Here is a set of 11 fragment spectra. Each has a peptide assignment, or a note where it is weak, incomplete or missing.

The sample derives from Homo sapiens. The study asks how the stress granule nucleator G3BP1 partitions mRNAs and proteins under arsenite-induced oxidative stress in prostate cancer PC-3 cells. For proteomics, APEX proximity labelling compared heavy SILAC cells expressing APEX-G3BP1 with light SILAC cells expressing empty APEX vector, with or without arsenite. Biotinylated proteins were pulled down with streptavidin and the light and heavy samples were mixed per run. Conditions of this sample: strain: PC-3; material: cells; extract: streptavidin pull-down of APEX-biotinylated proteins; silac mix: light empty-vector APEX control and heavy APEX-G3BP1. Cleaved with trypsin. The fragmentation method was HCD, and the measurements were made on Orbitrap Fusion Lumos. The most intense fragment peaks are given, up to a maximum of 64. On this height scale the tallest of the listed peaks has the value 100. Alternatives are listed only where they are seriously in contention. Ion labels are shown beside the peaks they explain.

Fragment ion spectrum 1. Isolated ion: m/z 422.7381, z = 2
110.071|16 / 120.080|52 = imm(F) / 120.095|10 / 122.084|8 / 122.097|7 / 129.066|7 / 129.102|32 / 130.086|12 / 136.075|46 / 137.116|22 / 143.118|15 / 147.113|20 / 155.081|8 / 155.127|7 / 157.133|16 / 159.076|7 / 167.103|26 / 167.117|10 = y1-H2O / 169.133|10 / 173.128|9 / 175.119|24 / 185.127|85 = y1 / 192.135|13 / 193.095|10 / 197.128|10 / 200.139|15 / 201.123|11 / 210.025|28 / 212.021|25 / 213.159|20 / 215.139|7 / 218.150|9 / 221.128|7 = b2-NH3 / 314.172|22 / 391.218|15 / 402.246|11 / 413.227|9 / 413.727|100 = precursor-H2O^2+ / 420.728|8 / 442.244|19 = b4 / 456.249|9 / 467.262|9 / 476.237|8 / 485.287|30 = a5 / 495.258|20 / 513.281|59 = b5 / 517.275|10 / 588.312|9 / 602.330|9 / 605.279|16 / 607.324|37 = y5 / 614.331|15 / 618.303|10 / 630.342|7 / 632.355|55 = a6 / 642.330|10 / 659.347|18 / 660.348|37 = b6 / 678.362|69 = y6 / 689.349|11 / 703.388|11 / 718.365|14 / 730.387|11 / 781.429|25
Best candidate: R[+10.0083]AGFAFR[+10.0083]
ID confidence: very high

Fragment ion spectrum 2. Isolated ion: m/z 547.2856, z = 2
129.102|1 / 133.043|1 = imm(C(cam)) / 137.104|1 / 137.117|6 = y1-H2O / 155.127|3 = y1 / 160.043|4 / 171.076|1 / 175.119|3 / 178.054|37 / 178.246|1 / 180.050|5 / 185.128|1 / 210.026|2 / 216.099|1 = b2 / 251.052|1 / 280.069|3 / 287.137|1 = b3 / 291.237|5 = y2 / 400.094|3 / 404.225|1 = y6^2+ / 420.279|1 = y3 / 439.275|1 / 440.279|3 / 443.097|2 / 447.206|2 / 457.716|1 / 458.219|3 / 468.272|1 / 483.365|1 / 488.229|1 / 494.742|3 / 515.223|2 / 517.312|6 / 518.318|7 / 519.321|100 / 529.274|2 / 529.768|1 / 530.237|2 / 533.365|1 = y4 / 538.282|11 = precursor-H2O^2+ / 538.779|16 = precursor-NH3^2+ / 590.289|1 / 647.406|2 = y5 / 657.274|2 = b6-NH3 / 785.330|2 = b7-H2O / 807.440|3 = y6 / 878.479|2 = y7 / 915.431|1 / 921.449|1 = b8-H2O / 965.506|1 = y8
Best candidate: QSAC[+57.0215]NLEK[+8.0142]K[+8.0142]
ID confidence: very high

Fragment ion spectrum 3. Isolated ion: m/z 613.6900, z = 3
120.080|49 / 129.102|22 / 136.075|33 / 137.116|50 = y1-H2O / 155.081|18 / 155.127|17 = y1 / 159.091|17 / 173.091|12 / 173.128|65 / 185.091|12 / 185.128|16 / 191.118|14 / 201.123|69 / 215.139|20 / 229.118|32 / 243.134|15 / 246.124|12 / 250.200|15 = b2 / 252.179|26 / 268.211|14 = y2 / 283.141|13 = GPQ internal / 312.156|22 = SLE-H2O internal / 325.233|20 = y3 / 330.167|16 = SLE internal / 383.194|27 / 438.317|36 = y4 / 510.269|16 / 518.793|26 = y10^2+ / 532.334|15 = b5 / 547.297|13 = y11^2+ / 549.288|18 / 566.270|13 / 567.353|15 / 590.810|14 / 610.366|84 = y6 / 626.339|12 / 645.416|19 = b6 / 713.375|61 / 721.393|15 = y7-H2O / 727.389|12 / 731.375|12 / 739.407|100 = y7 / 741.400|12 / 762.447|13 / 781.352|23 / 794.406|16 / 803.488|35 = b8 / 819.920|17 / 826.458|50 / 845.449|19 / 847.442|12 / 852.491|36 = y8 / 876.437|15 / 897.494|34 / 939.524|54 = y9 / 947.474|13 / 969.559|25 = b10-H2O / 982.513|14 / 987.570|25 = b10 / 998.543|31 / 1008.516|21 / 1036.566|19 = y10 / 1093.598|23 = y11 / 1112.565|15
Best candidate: LK[+8.0142]GPQITGPSLEGDLGLK[+8.0142]
ID confidence: very high

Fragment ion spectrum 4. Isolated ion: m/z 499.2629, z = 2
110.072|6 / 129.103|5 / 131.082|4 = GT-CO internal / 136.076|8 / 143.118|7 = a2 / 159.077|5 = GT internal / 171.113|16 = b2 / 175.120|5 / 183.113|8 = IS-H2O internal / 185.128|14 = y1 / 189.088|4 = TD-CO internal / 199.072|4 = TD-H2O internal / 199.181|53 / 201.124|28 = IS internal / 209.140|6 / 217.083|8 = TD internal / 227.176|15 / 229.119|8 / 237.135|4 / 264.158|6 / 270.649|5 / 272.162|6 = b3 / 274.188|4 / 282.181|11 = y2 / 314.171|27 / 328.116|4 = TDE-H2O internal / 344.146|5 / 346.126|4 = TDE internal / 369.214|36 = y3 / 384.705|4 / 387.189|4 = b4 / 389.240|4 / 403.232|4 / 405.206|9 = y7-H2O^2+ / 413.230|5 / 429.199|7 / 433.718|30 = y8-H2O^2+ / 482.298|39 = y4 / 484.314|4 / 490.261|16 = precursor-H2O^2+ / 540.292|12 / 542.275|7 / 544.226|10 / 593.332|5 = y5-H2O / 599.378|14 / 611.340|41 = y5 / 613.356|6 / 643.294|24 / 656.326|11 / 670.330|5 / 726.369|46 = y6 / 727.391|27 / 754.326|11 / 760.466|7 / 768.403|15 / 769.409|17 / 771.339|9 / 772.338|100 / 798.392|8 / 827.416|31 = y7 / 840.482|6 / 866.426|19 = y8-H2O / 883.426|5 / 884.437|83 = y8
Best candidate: LGTDEISPR[+10.0083]
ID confidence: very high

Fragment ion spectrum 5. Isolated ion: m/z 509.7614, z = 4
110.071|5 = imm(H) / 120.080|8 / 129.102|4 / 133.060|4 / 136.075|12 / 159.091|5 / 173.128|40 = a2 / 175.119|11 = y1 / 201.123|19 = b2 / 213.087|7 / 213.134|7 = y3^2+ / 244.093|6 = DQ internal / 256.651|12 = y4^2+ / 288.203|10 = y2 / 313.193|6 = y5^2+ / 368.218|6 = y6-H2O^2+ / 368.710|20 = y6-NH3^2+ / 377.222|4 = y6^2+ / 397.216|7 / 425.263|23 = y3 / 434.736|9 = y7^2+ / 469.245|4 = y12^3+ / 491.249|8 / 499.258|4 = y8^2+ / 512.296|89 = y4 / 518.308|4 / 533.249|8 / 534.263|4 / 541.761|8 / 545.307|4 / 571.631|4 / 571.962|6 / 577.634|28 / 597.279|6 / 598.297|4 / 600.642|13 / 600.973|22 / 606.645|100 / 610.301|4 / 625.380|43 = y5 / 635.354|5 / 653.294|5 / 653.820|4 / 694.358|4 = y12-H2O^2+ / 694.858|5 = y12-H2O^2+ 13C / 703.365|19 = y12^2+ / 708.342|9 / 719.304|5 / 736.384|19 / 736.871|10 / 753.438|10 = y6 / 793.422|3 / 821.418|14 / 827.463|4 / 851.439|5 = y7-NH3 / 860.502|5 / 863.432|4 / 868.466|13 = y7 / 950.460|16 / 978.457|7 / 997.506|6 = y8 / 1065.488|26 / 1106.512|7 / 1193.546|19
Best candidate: ISIEM[+57.0215]HGTLEDQLSHLR
ID confidence: low
Other contenders: ISIE[+57.0215]MHGTLEDQLSHLR - very low; [+57.0215]-ISIEMHGTLEDQLSHLR - very low

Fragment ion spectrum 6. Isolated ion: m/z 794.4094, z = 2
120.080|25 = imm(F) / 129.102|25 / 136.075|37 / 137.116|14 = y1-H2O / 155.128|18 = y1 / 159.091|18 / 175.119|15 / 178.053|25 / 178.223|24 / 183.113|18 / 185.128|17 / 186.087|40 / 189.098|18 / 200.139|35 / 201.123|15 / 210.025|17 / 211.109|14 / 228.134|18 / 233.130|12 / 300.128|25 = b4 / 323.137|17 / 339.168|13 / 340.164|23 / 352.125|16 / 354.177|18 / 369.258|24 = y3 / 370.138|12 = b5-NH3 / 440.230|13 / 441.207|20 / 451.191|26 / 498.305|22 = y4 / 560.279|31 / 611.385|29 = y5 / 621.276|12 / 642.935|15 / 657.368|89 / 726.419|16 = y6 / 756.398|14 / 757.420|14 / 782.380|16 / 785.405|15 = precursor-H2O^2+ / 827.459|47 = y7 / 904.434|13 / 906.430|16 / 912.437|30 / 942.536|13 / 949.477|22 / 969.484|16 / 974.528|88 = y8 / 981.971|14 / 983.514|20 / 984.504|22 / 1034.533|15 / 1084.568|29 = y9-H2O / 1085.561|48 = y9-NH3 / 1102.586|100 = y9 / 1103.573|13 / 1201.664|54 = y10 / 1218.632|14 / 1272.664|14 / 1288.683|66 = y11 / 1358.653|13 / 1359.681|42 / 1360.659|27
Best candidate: GGGQSVQFTDIETLK[+8.0142]
ID confidence: very high

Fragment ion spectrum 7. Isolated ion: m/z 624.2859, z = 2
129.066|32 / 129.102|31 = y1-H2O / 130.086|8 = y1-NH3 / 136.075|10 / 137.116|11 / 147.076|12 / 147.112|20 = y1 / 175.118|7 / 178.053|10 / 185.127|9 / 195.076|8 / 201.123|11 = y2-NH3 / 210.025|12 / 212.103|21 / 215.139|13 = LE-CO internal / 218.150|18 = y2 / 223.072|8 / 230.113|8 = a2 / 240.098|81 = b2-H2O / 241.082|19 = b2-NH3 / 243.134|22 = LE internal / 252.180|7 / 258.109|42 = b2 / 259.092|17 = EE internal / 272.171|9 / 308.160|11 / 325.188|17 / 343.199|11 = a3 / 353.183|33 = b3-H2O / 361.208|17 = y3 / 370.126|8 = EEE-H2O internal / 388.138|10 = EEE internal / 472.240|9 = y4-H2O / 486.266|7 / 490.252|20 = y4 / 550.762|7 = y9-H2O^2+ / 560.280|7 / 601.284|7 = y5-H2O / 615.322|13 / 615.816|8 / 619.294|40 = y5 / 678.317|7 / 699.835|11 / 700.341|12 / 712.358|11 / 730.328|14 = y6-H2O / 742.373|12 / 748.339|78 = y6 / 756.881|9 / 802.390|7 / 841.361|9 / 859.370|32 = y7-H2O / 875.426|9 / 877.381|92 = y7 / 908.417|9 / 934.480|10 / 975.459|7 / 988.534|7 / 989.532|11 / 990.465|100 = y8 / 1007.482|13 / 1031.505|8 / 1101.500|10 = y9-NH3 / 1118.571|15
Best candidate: EQLEEEEE[+14.0157]AK
ID confidence: high

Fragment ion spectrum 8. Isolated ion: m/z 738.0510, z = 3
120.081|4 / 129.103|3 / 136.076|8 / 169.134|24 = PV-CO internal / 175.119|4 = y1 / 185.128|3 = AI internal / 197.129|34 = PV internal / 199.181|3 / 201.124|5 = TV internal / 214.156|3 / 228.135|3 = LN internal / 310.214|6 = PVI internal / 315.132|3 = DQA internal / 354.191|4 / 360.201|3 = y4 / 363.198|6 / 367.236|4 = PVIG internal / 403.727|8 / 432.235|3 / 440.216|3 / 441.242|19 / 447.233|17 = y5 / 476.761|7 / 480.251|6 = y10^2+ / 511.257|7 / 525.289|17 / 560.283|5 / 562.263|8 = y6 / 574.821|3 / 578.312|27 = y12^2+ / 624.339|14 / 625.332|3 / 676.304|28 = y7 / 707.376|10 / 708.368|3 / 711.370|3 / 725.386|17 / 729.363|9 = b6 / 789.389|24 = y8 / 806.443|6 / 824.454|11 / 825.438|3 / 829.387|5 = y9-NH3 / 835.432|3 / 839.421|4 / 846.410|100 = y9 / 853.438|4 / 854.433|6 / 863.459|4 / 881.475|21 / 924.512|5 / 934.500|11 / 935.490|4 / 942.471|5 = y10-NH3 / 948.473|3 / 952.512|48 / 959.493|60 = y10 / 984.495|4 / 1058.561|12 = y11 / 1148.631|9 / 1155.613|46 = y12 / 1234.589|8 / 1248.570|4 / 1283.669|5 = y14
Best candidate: [+57.0215]-IMDQAITVGAPVIGLNDSGGAR
ID confidence: low
Other contenders: IM[+57.0215]DQAITVGAPVIGLNDSGGAR - very low

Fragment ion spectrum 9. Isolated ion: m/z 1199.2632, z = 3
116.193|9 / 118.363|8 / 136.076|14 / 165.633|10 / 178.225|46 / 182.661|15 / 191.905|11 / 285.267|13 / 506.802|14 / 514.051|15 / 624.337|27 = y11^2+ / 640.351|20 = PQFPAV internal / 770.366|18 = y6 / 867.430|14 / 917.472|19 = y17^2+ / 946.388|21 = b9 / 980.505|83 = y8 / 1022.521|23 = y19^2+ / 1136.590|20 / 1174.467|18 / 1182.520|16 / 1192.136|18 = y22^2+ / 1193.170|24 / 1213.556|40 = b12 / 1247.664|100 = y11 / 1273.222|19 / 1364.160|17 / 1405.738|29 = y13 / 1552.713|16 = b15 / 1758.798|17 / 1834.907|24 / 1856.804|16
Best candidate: GDGESQPQFPAVPLEPLPTTEGTPGLPLQQAEER[+10.0083]
ID confidence: low

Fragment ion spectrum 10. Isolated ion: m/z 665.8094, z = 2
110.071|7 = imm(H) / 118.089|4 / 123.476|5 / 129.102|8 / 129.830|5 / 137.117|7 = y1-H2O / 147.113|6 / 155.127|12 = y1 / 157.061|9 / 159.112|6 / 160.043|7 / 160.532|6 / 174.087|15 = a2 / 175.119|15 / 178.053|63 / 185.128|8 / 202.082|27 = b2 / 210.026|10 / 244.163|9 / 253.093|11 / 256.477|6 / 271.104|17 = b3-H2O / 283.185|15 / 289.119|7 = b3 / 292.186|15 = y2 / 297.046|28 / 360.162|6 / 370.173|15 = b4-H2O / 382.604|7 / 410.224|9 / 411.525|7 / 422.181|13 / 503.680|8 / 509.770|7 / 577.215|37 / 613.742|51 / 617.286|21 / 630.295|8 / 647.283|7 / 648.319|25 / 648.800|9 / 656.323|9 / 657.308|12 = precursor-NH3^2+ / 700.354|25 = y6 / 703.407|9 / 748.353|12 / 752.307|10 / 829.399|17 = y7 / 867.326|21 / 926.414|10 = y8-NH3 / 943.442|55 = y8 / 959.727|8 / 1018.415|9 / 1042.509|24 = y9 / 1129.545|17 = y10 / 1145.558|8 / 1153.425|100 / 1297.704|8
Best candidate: NSSVNEGSTYHK[+8.0142]
ID confidence: very high

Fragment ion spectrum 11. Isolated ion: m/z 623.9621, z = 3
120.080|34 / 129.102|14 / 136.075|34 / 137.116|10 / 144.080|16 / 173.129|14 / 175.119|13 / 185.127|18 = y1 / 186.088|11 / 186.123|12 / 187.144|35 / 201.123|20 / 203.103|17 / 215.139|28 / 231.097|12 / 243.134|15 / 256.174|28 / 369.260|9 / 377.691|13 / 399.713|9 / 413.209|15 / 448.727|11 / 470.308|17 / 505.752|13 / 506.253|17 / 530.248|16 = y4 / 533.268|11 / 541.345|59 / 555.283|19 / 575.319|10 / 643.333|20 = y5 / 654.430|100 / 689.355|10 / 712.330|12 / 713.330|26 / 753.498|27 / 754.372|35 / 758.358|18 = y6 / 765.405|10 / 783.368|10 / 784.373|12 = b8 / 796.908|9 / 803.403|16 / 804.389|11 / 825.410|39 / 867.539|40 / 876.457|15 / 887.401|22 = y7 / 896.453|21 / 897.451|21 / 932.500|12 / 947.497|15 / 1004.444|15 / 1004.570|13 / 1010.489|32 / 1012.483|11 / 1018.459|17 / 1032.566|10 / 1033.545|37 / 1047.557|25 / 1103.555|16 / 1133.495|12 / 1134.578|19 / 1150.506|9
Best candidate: EAQAALAEAQEDLESER[+10.0083]
ID confidence: moderate